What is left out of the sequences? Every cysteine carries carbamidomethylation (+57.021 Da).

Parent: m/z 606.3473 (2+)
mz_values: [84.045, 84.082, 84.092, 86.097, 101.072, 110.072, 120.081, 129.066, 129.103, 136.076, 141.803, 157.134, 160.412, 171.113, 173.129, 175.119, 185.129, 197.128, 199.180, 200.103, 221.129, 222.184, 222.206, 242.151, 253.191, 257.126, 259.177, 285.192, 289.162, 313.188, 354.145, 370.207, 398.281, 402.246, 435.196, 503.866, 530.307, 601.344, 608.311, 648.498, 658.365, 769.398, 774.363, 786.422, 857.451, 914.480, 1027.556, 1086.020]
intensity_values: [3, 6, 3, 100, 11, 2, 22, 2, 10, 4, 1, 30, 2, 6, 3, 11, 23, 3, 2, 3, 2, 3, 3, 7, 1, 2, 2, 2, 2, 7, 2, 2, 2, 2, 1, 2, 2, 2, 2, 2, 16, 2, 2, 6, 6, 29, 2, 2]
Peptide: ALIGAQGAQINR [0.99]
Chemical formula: C51H90N18O16
Calculated monoisotopic mass: 1210.6782 Da
Share of listed intensity explained: 77%
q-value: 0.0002
Source protein: K Homology domain-containing protein (SMACR_06322, A0A8S9A2Y0)
Protein positions: 786-797
Observed mass: 1210.680 Da
Order not shown by the fragments: A1-L2
Assigned peaks: 175.12 [y(1) +R], 289.16 [y(2) +N], 402.25 [y(3) +I], 530.31 [y(4) +Q], 601.34 [y(5) +A], 658.37 [y(6) +G], 786.42 [y(7) +Q], 857.45 [y(8) +A], 914.48 [y(9) +G], 1027.56 [y(10) +I], 185.13 [b(2) +AL], 769.40 [y(7)-NH3], 157.13 [a(2)], 129.07 [int(GA)], 171.11 [int(IG)], 200.10 [int(AQ)], 242.15 [int(QI)], 257.13 [int(GAQ)], 313.19 [int(AQI)], 370.21 [int(IGAQ)], 84.05 [imm(Q-NH3)], 86.10 [imm(L/I)], 101.07 [imm(Q)]

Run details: Sampled organism(s): Sordaria macrospora. Conditions of this sample: material: mycelium, biotin affinity-enriched proteins; medium: Biomalt maize medium. enzyme=trypsin. Acquired on Q Exactive HF. Note that fragments of known charge are reported as if singly charged.